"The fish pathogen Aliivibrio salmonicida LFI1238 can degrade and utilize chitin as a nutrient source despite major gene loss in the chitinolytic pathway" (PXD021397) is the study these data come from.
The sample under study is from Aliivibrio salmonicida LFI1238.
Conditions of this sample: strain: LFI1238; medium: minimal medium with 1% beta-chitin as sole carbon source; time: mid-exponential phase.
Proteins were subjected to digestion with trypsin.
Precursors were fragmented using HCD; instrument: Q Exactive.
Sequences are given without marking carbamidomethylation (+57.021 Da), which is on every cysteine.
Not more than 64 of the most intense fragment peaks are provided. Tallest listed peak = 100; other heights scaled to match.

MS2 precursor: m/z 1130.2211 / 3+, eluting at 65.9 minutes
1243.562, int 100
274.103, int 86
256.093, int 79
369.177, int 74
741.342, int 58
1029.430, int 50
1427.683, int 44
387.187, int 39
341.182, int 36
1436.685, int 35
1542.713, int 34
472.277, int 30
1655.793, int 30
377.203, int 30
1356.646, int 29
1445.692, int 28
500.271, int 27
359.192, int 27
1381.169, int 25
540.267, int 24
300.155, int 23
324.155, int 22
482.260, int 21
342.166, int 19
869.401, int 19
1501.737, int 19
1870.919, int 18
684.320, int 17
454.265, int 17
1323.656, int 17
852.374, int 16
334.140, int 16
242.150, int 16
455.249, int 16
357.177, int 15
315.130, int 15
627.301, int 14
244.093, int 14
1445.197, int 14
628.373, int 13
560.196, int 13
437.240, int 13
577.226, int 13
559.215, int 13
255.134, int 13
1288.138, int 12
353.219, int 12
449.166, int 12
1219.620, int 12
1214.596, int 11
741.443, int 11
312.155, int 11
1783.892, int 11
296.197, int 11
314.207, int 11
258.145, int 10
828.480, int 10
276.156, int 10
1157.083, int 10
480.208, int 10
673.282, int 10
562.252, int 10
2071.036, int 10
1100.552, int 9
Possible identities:
  GESLLQDAFDIESLSKLDAIITCQGGSYTEK, probability 99%
Elemental formula: C146H234N36O54S | Monoisotopic mass: 3387.6392 Da | Precursor error: +0.7 ppm | Bonds covered: 25 of 30 | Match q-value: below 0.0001 | Source protein: Aspartate-semialdehyde dehydrogenase (asd, B6EIH6) | Protein positions: 49-79 | Protein's organism: Aliivibrio salmonicida | Precursor neutral mass: 3387.641 Da
Annotation:
m/z 242.150: int LQ
m/z 244.093: int QD
m/z 256.093: b3-H2O
m/z 258.145: y2-H2O
m/z 274.103: b3
m/z 276.156: y2
m/z 296.197: int SLL-H2O
m/z 300.155: int LDA
m/z 314.207: int SLL
m/z 315.130: int QDA
m/z 334.140: int DAF
m/z 357.177: int LQD
m/z 359.192: y3-H2O
m/z 369.177: b4-H2O
m/z 377.203: y3
m/z 387.187: b4
m/z 449.166: int DAFD
m/z 472.277: a5
m/z 482.260: b5-H2O
m/z 500.271: b5
m/z 540.267: y4
m/z 627.301: y5
m/z 684.320: y6
m/z 741.342: y7
m/z 852.374: y8-NH3
m/z 869.401: y8
m/z 1029.430: y9
m/z 1100.552: y20^2+
m/z 1157.083: y21^2+
m/z 1214.596: y22^2+
m/z 1243.562: y11
m/z 1288.138: y23^2+
m/z 1323.656: y24^2+
m/z 1356.646: y12
m/z 1381.169: y25^2+
m/z 1427.683: y13
m/z 1436.685: y26-NH3^2+
m/z 1445.197: y26^2+
m/z 1445.692: y26^2+ isotope
m/z 1501.737: y27^2+
m/z 1542.713: y14
m/z 1655.793: y15
m/z 1783.892: y16
m/z 1870.919: y17
m/z 2071.036: y19